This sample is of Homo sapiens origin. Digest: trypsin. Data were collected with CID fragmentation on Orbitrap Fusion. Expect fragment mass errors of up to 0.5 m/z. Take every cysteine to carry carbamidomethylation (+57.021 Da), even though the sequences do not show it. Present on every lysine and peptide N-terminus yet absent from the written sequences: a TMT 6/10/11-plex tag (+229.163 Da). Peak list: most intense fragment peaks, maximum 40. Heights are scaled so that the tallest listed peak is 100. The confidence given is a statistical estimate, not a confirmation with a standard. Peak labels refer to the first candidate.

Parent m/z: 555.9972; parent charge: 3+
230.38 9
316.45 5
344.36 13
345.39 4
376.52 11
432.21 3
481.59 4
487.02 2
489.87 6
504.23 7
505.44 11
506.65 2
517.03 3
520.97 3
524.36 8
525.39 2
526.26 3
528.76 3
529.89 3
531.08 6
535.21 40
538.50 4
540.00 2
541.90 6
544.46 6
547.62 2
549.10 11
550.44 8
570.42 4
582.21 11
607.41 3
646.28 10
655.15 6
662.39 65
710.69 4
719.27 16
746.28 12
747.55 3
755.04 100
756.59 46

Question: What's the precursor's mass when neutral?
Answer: Evaluating 3 × (m/z − 1.00728) gives 1664.970 Da.

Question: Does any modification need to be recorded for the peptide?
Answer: No, there is none to report.

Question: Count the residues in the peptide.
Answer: Its length is 8 residues.

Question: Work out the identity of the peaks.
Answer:
- 376.52: y1 +K
- 505.44: y2 +E
- 549.10: y5^2 +SFK
- 662.39: y7^2 +PE
- 344.36: b1 +N
- 570.42: b3 +PE
- 646.28: b7^2

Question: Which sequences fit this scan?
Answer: NPESFKEK
Confidence in the match: fairly confident, 95%